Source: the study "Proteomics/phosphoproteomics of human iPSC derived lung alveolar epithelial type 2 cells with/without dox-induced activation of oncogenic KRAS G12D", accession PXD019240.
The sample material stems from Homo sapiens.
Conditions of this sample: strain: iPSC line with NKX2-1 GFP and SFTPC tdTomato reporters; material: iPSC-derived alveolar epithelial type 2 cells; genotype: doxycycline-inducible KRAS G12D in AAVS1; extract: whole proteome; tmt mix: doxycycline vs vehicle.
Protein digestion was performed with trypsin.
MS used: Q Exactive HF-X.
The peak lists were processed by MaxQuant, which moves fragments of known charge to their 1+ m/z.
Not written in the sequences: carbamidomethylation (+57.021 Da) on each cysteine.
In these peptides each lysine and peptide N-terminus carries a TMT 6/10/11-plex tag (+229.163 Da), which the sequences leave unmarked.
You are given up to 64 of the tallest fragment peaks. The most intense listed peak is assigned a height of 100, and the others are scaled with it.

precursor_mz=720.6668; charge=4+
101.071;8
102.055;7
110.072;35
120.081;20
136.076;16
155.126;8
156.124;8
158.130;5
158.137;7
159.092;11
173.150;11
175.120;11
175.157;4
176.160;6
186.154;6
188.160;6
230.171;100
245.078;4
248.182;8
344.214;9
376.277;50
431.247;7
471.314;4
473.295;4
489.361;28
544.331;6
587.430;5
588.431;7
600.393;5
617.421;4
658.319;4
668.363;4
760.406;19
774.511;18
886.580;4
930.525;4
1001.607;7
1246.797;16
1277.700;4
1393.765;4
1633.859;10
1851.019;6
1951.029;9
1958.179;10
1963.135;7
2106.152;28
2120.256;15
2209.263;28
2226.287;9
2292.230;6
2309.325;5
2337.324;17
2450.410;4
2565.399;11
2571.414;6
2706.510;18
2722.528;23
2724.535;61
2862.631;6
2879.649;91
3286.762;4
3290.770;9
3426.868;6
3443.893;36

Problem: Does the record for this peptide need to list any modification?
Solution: No modifications to list.

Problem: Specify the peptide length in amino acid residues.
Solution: Peptide length = 16 residues.

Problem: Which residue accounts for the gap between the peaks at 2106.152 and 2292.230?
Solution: The observed gap, 186.078, agrees with the residue mass of tryptophan (W), 186.079.

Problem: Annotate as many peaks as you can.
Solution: 376.28 is y_1 +K, 489.36 is y_2 +L, 588.43 is y_3 +V, 774.51 is y_4 +W, 1246.80 is y_6 +KD, 2120.26 is y_11, 344.21 is b_1 +N, 431.25 is b_2 +S, 544.33 is b_3 +L, 760.41 is b_5 +TD, 1633.86 is b_10, 2106.15 is b_12 +KD, 2292.23 is b_13 +W, 2879.65 is prec, 159.09 is imm W, 230.17 is whole tag

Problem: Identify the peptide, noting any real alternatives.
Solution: NSLTDTWNKDKDWVLK
Chance of being right: 99%

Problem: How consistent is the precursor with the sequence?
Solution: With a calculated m/z of 720.6664, the error comes to +0.6 ppm.

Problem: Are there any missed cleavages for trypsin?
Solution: After K9 and K11; 2 in total.